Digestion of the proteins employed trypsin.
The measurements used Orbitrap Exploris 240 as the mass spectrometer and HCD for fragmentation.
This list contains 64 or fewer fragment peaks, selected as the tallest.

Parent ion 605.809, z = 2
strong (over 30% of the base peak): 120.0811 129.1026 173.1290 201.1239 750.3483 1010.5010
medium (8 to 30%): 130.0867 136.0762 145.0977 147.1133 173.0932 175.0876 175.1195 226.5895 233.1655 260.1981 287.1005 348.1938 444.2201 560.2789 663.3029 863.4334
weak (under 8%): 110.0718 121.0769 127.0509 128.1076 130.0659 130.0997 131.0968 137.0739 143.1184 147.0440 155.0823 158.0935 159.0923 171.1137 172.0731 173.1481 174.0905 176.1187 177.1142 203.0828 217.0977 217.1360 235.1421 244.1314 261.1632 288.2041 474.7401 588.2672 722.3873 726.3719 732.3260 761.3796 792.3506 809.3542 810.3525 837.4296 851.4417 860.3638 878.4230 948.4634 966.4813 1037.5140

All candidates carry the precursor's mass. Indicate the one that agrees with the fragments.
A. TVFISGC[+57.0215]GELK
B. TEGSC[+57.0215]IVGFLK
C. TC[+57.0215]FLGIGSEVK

Final answer: A, TVFISGC[+57.0215]GELK.

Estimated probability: 0.99
Marked peaks:
120.0811	imm F
129.1026	y1-18
130.0867	y1-17
147.1133	y1
173.1290	a2
201.1239	b2
233.1655	int(FI-28)
260.1981	y2
261.1632	int(FI)
348.1938	b3
750.3483	y7
863.4334	y8
1010.5010	y9